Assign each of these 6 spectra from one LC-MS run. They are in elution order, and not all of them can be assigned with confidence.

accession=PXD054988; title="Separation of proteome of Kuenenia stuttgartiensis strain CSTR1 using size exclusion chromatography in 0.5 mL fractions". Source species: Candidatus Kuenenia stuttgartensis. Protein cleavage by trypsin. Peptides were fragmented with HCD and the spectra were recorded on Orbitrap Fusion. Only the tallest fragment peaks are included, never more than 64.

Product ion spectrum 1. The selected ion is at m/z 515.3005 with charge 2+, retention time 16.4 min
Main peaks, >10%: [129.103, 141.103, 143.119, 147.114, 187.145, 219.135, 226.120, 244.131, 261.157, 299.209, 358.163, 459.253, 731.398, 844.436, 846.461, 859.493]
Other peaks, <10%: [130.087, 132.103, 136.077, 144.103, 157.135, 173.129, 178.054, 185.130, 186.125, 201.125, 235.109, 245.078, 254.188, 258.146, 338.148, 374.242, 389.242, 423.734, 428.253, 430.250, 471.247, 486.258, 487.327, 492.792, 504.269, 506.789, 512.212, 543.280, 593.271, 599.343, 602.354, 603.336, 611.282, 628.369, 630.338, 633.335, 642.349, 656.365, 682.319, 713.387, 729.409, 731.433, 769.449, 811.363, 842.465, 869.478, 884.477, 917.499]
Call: (cam)-IKEDIINK, probability 0.85
Theoretical neutral mass: 1028.5866 Da
Fragment assignments: 147.11 -> y1 +K; 261.16 -> y2 +N; 374.24 -> y3 +I; 487.33 -> y4 +I; 602.35 -> y5 +D; 731.40 -> y6 +E; 859.49 -> y7 +K; 430.25 -> y7++; 299.21 -> b2 +(cam)-IK; 428.25 -> b3 +E; 543.28 -> b4 +D; 656.37 -> b5 +I; 769.45 -> b6 +I; 129.10 -> y1-H2O; 130.09 -> y1-NH3; 244.13 -> y2-NH3; 713.39 -> y6-H2O; 842.47 -> y7-NH3; 143.12 -> a1; 628.37 -> a5; 506.79 -> p-NH3++; 245.08 -> internal ED; 258.15 -> internal KE; 358.16 -> internal EDI; 471.25 -> internal EDII; 486.26 -> internal KEDI

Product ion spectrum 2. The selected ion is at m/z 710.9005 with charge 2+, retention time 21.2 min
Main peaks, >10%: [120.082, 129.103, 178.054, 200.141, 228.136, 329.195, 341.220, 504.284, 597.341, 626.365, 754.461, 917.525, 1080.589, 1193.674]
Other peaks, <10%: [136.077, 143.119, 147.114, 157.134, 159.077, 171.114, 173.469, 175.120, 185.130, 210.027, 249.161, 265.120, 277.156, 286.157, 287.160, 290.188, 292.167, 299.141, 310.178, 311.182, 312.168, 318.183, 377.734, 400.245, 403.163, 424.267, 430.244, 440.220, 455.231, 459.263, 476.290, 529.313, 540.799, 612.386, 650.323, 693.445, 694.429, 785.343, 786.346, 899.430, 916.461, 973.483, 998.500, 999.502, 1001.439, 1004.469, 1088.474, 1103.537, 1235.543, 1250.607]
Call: (cam)-GIIYYKPVTPGR, probability 0.70
Fragment assignments: 175.12 -> y1 +R; 329.20 -> y3 +PG; 430.24 -> y4 +T; 529.31 -> y5 +V; 626.37 -> y6 +P; 754.46 -> y7 +K; 377.73 -> y7++; 917.53 -> y8 +Y; 459.26 -> y8++; 1080.59 -> y9 +Y; 540.80 -> y9++; 1193.67 -> y10 +I; 597.34 -> y10++; 228.14 -> b2 +(cam)-GI; 341.22 -> b3 +I; 504.28 -> b4 +Y; 311.18 -> y3-H2O; 312.17 -> y3-NH3; 200.14 -> a2; 476.29 -> a4; 249.16 -> internal IY-CO; 277.16 -> internal IY; 292.17 -> internal YK; 440.22 -> internal IYY; 455.23 -> internal YYK; 136.08 -> Y immonium

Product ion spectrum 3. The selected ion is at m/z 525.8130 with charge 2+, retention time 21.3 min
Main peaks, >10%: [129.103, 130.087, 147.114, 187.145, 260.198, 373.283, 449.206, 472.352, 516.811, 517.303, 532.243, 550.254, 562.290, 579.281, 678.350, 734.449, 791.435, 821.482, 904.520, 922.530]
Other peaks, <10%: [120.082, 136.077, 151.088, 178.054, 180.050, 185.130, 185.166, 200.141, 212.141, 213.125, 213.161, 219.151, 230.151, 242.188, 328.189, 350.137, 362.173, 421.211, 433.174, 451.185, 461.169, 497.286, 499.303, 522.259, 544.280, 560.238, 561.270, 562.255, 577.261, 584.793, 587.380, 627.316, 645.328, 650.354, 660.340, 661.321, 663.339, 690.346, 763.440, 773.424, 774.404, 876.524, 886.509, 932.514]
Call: KTSFDVILK, probability 0.99
Theoretical neutral mass: 1049.6121 Da; Protein match: Large ribosomal subunit protein bL12 (rplL, Q1Q129); Species: Kuenenia stuttgartiensis; Specificity: one end was not made by the enzyme
Fragment assignments: 147.11 -> y1 +K; 260.20 -> y2 +L; 373.28 -> y3 +I; 472.35 -> y4 +V; 587.38 -> y5 +D; 734.45 -> y6 +F; 821.48 -> y7 +S; 922.53 -> y8 +T; 230.15 -> b2 +KT; 579.28 -> b5 +SFD; 678.35 -> b6 +V; 791.44 -> b7 +I; 904.52 -> b8 +L; 129.10 -> y1-H2O; 130.09 -> y1-NH3; 242.19 -> y2-H2O; 212.14 -> b2-H2O; 213.13 -> b2-NH3; 561.27 -> b5-H2O; 562.26 -> b5-NH3; 660.34 -> b6-H2O; 661.32 -> b6-NH3; 773.42 -> b7-H2O; 774.40 -> b7-NH3; 886.51 -> b8-H2O; 650.35 -> a6; 763.44 -> a7; 876.52 -> a8; 516.81 -> p-H2O++; 517.30 -> p-NH3++; 185.17 -> internal VI-CO; 213.16 -> internal VI; 328.19 -> internal DVI; 350.14 -> internal SFD; 362.17 -> internal FDV; 449.21 -> internal SFDV; 451.19 -> internal TSFD; 120.08 -> F immonium

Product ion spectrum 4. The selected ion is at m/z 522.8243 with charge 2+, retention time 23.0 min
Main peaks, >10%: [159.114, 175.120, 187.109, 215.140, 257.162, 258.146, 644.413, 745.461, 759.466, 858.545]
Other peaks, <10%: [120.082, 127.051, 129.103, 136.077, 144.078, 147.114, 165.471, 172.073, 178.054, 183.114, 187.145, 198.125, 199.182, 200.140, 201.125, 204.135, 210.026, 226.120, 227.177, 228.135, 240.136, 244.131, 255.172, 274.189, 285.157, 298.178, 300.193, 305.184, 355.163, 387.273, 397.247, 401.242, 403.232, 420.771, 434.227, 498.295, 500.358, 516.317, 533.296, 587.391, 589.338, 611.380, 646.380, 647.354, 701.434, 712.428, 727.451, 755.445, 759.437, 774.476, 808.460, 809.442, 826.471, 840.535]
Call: SVITGSIIVR, probability 0.99
Theoretical neutral mass: 1043.6339 Da; Protein match: Large ribosomal subunit protein bL27 (rpmA, Q1PY02); Species: Kuenenia stuttgartiensis; Specificity: one end was not made by the enzyme
Fragment assignments: 175.12 -> y1 +R; 274.19 -> y2 +V; 387.27 -> y3 +I; 500.36 -> y4 +I; 587.39 -> y5 +S; 644.41 -> y6 +G; 745.46 -> y7 +T; 858.55 -> y8 +I; 187.11 -> b2 +SV; 300.19 -> b3 +I; 401.24 -> b4 +T; 257.16 -> y2-NH3; 727.45 -> y7-H2O; 840.54 -> y8-H2O; 420.77 -> y8-H2O++; 159.11 -> a2; 183.11 -> internal SI-H2O; 187.15 -> internal IT-CO; 199.18 -> internal II-CO; 201.13 -> internal SI; 215.14 -> internal IT; 227.18 -> internal II; 240.14 -> internal GSI-H2O; 258.15 -> internal GSI

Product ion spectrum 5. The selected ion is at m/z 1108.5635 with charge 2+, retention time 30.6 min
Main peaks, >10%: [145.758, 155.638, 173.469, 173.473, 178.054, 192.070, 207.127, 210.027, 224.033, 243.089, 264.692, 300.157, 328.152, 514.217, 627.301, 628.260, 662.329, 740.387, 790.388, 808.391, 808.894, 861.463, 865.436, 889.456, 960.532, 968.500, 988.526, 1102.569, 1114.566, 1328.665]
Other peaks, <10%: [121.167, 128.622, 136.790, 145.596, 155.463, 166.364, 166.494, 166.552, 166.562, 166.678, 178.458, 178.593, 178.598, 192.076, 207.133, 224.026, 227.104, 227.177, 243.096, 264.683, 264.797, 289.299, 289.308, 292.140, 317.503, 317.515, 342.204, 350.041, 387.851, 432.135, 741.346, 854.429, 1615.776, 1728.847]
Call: GRFTAEQVVNPETGEILLDAG, probability 0.90
Theoretical neutral mass: 2215.1121 Da; Protein match: DNA-directed RNA polymerase subunit beta (rpoB, Q1Q128); Species: Kuenenia stuttgartiensis; Specificity: one end was not made by the enzyme
Fragment assignments: 1114.57 -> y11; 662.33 -> b6; 790.39 -> b7 +Q; 889.46 -> b8 +V; 988.53 -> b9 +V; 1102.57 -> b10 +N; 1328.67 -> b12 +PE; 1615.78 -> b15 +TGE; 808.39 -> b15++; 1728.85 -> b16 +I; 861.46 -> a8; 960.53 -> a9; 300.16 -> internal GEI; 328.15 -> internal PET; 342.20 -> internal LLD; 514.22 -> internal PETGE; 627.30 -> internal PETGEI; 808.89 -> b15++ 13C

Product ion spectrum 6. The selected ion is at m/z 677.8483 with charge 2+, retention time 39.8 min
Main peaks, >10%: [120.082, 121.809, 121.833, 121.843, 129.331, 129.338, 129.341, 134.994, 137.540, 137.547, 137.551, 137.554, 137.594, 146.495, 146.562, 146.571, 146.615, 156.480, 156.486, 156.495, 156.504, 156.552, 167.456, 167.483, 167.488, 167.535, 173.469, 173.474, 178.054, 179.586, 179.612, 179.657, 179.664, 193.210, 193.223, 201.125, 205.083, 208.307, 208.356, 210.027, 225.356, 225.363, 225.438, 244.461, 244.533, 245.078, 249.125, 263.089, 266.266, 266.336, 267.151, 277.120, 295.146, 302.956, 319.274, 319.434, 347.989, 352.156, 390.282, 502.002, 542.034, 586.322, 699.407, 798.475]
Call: TGLSQVLVFFED, probability 0.50
Fragment assignments: 263.09 -> y2 +ED; 586.32 -> b6; 699.41 -> b7 +L; 798.48 -> b8 +V; 245.08 -> y2-H2O; 120.08 -> F immonium